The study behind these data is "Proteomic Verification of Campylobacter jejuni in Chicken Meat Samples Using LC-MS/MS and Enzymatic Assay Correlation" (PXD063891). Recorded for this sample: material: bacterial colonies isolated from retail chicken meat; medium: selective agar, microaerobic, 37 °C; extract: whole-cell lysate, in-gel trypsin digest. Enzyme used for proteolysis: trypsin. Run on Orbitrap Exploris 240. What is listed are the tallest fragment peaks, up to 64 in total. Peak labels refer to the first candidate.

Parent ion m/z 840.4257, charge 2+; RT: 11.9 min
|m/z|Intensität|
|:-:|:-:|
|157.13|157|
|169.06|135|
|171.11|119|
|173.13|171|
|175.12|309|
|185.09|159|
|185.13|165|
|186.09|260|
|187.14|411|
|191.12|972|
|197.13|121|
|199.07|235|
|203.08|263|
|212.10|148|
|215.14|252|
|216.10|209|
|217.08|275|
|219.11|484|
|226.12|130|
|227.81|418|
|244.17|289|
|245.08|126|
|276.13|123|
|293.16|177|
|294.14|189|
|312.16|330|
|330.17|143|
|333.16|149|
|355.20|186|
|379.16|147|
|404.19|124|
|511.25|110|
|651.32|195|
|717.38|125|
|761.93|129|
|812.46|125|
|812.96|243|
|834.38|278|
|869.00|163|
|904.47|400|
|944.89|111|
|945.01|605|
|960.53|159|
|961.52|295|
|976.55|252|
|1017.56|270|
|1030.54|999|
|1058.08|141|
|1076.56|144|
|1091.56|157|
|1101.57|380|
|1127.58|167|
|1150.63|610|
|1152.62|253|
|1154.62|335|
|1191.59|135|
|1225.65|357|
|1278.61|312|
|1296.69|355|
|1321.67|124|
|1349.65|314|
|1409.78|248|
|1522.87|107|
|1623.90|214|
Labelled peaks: y(1) 175.12; y(10) 1030.54; y(11) 1101.57; y(13) 1321.67; b(2) 171.11; a(3) 244.17
Match: GITSGYAPLGAMIASDR
Confidence in the match: highly likely, 90%
Modified residues: none
Calculated monoisotopic mass: 1678.8349 Da
Mass error: +1.2 ppm
Intensity explained: 14%
Bond coverage: 5 of 16
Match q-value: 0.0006
Order not shown by the fragments: G1-I2, T3-S4, G5-Y6, P8-D16